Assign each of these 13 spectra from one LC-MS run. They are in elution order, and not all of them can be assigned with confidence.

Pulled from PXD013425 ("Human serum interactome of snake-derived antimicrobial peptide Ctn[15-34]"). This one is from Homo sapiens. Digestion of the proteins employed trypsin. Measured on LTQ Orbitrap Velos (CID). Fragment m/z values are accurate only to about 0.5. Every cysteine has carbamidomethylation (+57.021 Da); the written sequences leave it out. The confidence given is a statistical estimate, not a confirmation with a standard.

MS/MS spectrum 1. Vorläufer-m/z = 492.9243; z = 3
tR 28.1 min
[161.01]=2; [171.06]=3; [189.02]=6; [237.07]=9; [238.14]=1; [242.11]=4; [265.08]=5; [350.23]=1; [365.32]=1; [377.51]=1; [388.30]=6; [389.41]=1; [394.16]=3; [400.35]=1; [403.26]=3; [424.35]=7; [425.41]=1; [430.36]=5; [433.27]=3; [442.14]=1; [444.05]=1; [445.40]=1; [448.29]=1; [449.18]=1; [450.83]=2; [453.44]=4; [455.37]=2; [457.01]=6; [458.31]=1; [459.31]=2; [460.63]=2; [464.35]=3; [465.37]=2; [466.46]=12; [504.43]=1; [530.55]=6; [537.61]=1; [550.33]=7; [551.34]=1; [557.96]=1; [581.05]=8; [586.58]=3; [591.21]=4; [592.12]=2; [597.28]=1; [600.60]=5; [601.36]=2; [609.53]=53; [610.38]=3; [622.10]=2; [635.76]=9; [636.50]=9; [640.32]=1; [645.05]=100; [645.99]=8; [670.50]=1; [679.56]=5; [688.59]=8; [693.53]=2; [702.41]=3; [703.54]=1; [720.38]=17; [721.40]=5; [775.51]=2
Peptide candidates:
#1 TSAGTRQPQFIS(fo)R [0.85]
Monoisotopic mass: 1475.7481 Da
Error: +2.0 ppm
Order not shown by the fragments: R6-Q7, P8-Q9, I11-R13
Annotated peaks: 403.26 y3+, 550.33 y4+, 775.51 y6+, 388.30 y6++, 530.55 y8++, 581.05 y9++, 609.53 y10++, 645.05 y11++, 688.59 y12++, 189.02 b2+, 702.41 b7+, 464.35 b9++, 635.76 y11-H2O++, 171.06 b2-H2O+, 242.11 b3-H2O+, 551.34 y4+ isotope, 703.54 b7+ isotope

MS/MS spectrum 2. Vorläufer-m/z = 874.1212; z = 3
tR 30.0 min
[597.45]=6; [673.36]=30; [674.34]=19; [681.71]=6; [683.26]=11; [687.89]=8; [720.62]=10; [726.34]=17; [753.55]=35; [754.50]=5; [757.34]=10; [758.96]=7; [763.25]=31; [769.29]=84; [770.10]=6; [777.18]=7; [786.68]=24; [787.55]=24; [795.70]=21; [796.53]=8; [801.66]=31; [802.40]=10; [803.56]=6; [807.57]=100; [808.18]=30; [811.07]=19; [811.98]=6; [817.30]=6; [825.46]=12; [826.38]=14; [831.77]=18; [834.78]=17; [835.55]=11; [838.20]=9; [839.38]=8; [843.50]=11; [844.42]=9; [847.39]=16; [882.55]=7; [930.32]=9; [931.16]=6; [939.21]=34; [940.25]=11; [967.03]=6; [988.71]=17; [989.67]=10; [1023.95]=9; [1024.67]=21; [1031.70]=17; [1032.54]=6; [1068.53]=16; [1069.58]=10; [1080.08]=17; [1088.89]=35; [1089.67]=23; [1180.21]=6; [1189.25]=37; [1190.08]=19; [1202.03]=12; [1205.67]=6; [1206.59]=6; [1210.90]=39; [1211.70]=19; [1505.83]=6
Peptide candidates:
#1 SLN(deam)EEAVKKDNSVHWERPQKPK [0.70]
#2 SLNEEAVKKDN(deam)SVHWERPQKPK [0.05]
The doubt is over which residue is modified.
Annotated peaks (best match): 597.45 y5+, 882.55 y7+, 1068.53 y8+, 1205.67 y9+, 1505.83 y12+, 811.07 y13++, 939.21 y15++, 988.71 y16++, 1023.95 y17++, 683.26 y17+++, 1088.89 y18++, 769.29 y19+++, 1210.90 y20++, 807.57 y20+++, 777.18 b14++, 1189.25 b20++, 1180.21 b20-H2O++, 726.34 b7-H2O+ or y18+++, 753.55 y6+ or y12++, 1069.58 y8+ isotope, 1206.59 y9+ isotope

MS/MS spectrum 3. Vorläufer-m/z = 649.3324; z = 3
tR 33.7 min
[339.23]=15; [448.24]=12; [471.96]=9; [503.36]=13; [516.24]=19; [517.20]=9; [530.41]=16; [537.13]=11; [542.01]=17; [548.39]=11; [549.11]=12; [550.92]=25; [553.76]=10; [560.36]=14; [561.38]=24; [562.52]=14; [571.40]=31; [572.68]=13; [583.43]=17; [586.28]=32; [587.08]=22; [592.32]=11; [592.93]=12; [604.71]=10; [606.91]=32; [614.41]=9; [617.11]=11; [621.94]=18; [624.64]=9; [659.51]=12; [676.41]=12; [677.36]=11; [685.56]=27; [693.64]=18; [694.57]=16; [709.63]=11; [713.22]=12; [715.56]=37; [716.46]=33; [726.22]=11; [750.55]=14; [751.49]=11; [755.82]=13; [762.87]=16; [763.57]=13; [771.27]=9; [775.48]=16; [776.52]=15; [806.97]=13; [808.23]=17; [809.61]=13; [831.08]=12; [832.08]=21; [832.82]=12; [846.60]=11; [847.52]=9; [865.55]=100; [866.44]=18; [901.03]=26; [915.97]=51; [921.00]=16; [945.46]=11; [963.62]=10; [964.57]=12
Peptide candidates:
#1 SRATLYALSHAVN(deam)NYHK [0.80]
#2 SRATLYALSHAVNN(deam)YHK [0.15]
The doubt is over which residue is modified.
Annotated peaks (best match): 561.38 y4+, 676.41 y5+, 775.48 y6+, 846.60 y7+, 592.32 y10++, 709.63 y12++, 963.62 b9+, 550.92 b10++, 586.28 b11++, 693.64 b13++, 750.55 b14++, 832.08 b15++

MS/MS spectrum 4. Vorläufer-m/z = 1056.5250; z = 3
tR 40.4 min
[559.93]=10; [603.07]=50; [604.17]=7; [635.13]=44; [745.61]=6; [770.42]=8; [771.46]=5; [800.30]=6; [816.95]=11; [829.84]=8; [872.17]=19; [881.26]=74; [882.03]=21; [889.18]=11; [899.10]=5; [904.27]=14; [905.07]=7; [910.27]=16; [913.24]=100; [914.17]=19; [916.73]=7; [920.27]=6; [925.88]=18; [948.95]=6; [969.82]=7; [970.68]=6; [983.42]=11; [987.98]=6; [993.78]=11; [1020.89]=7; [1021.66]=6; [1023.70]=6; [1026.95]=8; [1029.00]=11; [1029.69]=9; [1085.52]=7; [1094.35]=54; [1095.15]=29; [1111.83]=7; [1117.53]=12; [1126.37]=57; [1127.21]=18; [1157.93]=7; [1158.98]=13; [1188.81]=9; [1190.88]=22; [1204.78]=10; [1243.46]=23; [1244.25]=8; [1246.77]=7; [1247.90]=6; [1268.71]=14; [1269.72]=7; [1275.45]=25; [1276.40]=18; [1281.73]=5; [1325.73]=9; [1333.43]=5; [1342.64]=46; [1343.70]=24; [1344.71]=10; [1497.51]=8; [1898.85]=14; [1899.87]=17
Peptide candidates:
#1 GMADQDGLKPTIDKPSEDSPPLEM(ox)LGPRR via the M+1 peak [0.85]
Monoisotopic mass: 3165.5434 Da
Order not shown by the fragments: G1-D6, L8-K9, P10-T11, I12-D13, K14-P15, S16-D18, S19-R29
Annotated peaks: 1268.71 y11+, 635.13 y11++, 800.30 y14++, 913.24 y16++, 1026.95 y18++, 1126.37 y20++, 1246.77 y22++, 1275.45 y23++, 1342.64 b13+, 1898.85 b18+, 770.42 b8-H2O+, 1325.73 b13-NH3+, 993.78 b19++ or y27+++, 1117.53 y20-NH3++ or y20-H2O++, 771.46 b8-H2O+ isotope, 1269.72 y11+ isotope, 1343.70 b13+ isotope, 1899.87 b18+ isotope

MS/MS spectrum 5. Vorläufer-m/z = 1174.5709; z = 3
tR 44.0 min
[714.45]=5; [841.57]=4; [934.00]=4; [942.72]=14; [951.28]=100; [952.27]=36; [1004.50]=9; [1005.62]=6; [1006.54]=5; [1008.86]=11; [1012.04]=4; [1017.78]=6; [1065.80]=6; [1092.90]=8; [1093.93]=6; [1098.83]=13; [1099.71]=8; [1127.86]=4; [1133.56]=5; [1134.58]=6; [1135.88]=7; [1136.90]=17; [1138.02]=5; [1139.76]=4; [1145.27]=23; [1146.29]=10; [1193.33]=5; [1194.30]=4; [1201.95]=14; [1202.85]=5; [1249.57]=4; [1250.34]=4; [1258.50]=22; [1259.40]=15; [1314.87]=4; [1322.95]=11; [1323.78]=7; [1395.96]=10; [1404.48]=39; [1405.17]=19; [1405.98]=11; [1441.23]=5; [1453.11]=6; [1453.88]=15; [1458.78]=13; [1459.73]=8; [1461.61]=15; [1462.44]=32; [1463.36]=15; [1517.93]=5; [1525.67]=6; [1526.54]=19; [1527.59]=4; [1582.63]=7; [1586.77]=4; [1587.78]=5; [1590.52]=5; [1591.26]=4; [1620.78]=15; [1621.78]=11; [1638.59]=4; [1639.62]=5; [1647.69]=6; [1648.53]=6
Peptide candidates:
#1 NLNEKDYELLCLDGTRKPVEEYANCHLAR via the M+1 peak [0.65]
#2 NLNEKDYELLCLDGTRKPVEEYAN(deam)CHLAR [0.15]
#3 NLNEKDYELLCLDGTR(cit)KPVEEYANCHLAR [0.05]
Annotated peaks (best match): 841.57 y7+, 1004.50 y8+, 1133.56 y9+, 1458.78 y12+, 1586.77 y13+, 951.28 y16++, 1008.86 y17++, 1145.27 y19++, 1201.95 y20++, 1258.50 y21++, 1322.95 y22++, 1404.48 y23++, 1461.61 y24++, 1525.67 y25++, 1590.52 y26++, 1098.83 y27+++, 714.45 b6+, 1620.78 b13+, 1005.62 y8+ isotope, 1459.73 y12+ isotope, 1621.78 b13+ isotope

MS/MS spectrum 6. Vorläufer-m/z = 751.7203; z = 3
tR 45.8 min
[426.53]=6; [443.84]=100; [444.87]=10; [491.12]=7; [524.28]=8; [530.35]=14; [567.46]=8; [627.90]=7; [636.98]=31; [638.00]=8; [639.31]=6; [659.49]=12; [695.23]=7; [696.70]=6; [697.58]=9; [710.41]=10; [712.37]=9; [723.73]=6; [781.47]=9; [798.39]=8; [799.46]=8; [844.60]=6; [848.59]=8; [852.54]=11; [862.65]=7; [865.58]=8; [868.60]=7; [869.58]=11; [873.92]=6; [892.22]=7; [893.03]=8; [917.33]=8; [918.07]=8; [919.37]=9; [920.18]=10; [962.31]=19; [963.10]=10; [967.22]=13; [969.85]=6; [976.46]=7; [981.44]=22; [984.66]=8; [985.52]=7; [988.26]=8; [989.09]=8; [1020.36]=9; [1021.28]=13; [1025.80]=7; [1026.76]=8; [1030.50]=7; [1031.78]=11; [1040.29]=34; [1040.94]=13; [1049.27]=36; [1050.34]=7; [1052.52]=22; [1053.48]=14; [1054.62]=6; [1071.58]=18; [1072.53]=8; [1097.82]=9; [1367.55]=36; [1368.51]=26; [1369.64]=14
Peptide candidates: no confident match

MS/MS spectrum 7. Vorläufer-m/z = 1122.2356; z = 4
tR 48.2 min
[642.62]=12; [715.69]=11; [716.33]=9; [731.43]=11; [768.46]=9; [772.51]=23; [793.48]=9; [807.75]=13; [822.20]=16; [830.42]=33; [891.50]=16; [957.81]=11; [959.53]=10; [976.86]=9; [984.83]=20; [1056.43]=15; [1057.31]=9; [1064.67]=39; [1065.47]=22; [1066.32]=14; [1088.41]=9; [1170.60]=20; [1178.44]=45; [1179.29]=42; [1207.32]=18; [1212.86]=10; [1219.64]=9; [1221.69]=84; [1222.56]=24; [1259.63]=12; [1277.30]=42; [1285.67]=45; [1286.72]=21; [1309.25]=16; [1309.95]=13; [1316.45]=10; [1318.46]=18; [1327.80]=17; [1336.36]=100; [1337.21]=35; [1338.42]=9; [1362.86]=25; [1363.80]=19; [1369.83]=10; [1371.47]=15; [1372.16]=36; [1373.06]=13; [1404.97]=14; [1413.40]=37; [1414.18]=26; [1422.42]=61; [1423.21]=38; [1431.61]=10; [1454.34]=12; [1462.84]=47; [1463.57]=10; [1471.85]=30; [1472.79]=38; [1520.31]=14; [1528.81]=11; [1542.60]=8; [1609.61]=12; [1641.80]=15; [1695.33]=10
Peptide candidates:
#1 KCDPTEVELDNQIVTATQSN(deam)ICDEDSATETCYTYDRN(deam)K [0.35]
#2 KCDPTEVELDN(deam)QIVTATQSNICDEDSATETCYTYDRN(deam)K [0.20]
#3 KCDPTEVELDNQ(deam)IVTATQSNICDEDSATETCYTYDRN(deam)K [0.10]
#4 KCDPTEVELDNQIVTATQ(deam)SNICDEDSATETCYTYDRN(deam)K [0.05]
The doubt is over which residue is modified.
Annotated peaks (best match): 1221.69 y9+, 1609.61 y13+, 1472.79 y25++, 1219.64 y31+++, 731.43 b6+, 830.42 b7+, 959.53 b8+, 1542.60 b13+, 1641.80 b14+, 1259.63 b22++, 1520.31 y26-H2O++

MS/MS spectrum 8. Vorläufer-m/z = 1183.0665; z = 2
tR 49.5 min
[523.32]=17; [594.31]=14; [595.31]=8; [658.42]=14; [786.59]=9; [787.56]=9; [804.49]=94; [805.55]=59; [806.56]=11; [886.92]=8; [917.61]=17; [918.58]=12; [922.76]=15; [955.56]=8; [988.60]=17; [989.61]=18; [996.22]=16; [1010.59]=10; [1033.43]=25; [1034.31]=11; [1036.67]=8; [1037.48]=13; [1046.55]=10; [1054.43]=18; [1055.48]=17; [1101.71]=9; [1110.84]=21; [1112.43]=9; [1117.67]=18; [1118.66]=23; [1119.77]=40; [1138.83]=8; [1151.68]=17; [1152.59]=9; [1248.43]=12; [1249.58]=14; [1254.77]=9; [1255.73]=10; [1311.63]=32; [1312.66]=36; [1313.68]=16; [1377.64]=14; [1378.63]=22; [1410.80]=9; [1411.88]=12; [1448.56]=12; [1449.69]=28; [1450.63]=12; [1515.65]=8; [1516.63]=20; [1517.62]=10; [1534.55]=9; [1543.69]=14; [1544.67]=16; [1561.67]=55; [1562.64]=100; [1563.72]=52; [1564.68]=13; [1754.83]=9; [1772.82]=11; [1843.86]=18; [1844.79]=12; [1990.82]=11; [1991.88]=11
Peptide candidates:
#1 KGDTFS(fo)CMVGHEALPLAFTQK [0.60]
#2 KGDT(fo)FSCMVGHEALPLAFTQK [0.20]
The doubt is over which residue is modified.
Annotated peaks (best match): 523.32 y4+, 594.31 y5+, 804.49 y7+, 917.61 y8+, 988.60 y9+, 1117.67 y10+, 1254.77 y11+, 1311.63 y12+, 1410.80 y13+, 1054.43 b9+, 1248.43 b11+, 1377.64 b12+, 1448.56 b13+, 1561.67 b14+, 1036.67 b9-H2O+, 1037.48 b9-NH3+, 1543.69 b14-H2O+, 1544.67 b14-NH3+, 1754.83 b16-NH3+, 805.55 y7+ isotope, 918.58 y8+ isotope

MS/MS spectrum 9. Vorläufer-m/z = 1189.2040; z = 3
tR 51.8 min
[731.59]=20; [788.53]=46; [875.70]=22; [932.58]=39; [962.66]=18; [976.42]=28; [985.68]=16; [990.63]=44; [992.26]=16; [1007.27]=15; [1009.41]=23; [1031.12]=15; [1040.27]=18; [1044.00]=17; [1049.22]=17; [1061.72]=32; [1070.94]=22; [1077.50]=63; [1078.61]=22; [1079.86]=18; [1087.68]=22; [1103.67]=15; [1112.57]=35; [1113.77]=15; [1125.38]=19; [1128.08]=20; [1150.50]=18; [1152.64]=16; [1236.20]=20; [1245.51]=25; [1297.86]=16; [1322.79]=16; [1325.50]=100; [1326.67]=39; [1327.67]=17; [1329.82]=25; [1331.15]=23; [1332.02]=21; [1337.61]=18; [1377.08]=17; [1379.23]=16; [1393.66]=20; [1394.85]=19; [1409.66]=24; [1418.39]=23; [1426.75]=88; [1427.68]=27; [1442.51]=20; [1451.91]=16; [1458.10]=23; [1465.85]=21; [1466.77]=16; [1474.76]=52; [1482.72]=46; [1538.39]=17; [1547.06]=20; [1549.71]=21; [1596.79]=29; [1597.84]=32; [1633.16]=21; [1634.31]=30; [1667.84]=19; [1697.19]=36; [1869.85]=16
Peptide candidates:
#1 ADIGCTPGSGKDYAGVFSDAGLTFTSS(fo)SGQQTAQR [0.15]
#2 ADIGCTPGSGKDYAGVFSDAGLTFTS(fo)SSGQQTAQR [0.10]
#3 ADIGCTPGSGKDYAGVFSDAGLTFTSSS(fo)GQQTAQR [0.10]
The doubt is over which residue is modified.
Annotated peaks (best match): 731.59 y6+, 788.53 y7+, 875.70 y8+, 990.63 y9+, 1077.50 y10+, 1426.75 y13+, 1667.84 y16+, 1869.85 y18+, 1009.41 y19++, 932.58 y27+++, 1474.76 y29++, 1322.79 b13+, 1393.66 b14+, 1549.71 b16+, 985.68 b20++, 1245.51 b25++, 1418.39 b29++, 1061.72 b22-H2O++, 1236.20 b25-H2O++, 1070.94 b22++ or y31+++, 1325.50 y12+ or y25++, 1596.79 y15+ or b32++, 1078.61 y10+ isotope, 1394.85 b14+ isotope, 1427.68 y13+ isotope

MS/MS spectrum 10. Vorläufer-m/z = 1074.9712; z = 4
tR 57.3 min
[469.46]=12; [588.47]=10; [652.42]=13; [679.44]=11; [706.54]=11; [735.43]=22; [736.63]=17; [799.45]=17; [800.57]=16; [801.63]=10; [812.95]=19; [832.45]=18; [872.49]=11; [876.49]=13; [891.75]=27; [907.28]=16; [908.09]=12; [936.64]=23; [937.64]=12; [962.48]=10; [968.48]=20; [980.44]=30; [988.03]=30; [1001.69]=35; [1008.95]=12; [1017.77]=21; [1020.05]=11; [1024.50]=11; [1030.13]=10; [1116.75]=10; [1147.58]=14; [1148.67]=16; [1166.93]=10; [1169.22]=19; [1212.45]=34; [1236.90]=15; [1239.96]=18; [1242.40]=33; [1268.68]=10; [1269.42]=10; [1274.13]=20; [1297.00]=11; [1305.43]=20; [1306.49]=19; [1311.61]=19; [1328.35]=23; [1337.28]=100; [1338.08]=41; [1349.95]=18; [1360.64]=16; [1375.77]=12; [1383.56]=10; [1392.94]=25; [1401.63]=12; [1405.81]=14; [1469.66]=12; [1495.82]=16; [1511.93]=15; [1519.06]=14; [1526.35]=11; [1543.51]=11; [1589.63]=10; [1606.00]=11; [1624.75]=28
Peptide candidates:
#1 GKQYWEYQFQHQPSQEECEGSSLSAVFEHFAM(ox)MQR via the M+1 peak [0.35]
#2 GKQYWEYQFQHQ(deam)PSQEECEGSSLSAVFEHFAMM(ox)QR [0.20]
#3 GKQYWEYQFQHQ(deam)PSQEECEGSSLSAVFEHFAM(ox)MQR [0.15]
#4 GKQYWEYQFQ(deam)HQPSQEECEGSSLSAVFEHFAM(ox)MQR [0.05]
Annotated peaks (best match): 652.42 y5+, 799.45 y6+, 936.64 y7+, 1212.45 y9+, 1311.61 y10+, 1469.66 y12+, 735.43 y12++, 1116.75 y19++, 1337.28 y23++, 980.44 y25+++, 1274.13 y31+++, 1495.82 b11+, 968.48 b15++, 1242.40 b19++, 937.64 y7+ isotope

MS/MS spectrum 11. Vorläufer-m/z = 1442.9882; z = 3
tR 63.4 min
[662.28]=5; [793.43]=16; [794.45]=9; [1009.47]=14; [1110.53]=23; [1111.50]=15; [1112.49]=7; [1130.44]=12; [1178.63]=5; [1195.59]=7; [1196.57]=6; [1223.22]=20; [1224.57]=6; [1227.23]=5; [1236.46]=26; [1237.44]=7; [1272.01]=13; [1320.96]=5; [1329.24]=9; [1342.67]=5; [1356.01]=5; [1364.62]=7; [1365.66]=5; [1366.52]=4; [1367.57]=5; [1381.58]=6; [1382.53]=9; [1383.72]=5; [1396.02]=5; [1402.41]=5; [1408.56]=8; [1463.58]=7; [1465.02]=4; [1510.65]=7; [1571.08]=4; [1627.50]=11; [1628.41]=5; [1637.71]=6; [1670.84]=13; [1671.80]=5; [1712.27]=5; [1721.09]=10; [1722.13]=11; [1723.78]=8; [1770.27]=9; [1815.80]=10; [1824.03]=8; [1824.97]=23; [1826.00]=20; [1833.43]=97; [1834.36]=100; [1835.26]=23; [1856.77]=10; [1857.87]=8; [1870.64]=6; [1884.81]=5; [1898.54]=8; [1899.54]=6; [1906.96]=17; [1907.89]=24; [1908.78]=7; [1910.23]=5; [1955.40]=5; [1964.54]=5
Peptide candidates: none found

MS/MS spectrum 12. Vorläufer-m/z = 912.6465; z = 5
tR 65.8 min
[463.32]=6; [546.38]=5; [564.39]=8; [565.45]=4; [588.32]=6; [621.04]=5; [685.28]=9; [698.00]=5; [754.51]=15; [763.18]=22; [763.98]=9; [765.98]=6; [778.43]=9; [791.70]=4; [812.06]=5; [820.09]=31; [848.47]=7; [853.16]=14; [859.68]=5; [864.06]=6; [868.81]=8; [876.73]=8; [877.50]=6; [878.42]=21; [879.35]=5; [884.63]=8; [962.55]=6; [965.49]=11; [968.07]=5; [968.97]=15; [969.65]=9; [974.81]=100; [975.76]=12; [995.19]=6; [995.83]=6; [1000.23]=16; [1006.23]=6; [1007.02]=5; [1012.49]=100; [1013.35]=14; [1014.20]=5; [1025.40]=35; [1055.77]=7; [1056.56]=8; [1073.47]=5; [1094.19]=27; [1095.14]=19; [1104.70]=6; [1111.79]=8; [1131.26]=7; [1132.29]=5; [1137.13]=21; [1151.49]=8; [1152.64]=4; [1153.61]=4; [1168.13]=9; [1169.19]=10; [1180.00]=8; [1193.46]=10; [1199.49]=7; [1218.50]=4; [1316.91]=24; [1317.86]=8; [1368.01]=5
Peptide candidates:
#1 HLIVTPSGCGEQNMIGMTPTVIAVHYLDETEQWEKFGLEK via the M+1 peak [0.35]
#2 HLIVTPSGCGEQN(deam)MIGMTPTVIAVHYLDETEQWEKFGLEK [0.25]
#3 HLIVTPSGCGEQ(deam)NMIGMTPTVIAVHYLDETEQWEKFGLEK [0.15]
Annotated peaks (best match): 1168.13 y19++, 1316.91 y22++, 878.42 y22+++, 974.81 y25+++, 1094.19 y28+++, 463.32 b4+, 564.39 b5+, 965.49 b9+, 1151.49 b11+, 763.18 b14++, 1169.19 b22++, 546.38 b5-H2O+, 1012.49 b19++ or y26+++, 1152.64 b11+ isotope

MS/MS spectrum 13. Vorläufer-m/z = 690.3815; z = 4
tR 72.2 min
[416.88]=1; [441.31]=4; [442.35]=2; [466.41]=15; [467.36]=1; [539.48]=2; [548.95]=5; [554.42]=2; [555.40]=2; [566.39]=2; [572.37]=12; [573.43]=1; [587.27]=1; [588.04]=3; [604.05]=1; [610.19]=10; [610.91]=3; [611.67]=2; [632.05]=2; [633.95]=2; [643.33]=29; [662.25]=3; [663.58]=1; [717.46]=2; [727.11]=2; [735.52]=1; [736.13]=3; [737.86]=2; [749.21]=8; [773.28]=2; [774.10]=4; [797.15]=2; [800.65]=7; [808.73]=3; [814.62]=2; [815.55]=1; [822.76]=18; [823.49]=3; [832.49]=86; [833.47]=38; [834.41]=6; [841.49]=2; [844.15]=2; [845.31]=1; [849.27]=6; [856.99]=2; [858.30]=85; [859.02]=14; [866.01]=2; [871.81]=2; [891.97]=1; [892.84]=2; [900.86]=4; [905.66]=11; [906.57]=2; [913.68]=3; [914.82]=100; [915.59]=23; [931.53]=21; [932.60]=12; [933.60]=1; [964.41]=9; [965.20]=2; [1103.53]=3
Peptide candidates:
#1 IVDLVKELDRDTVFALVN(deam)YIFFK [0.95]
Monoisotopic mass: 2757.4993 Da
Error: -0.9 ppm
Order not shown by the fragments: I1-V13, F14-A15, N18-Y19, I20-K23
Annotated peaks: 554.42 y4+, 832.49 y6+, 931.53 y7+, 466.41 y7++, 749.21 b13++, 858.30 b15++, 572.37 b15+++, 914.82 b16++, 610.19 b16+++, 964.41 b17++, 643.33 b17+++, 905.66 b16-H2O++, 822.76 b14++ or b21+++, 833.47 y6+ isotope, 932.60 y7+ isotope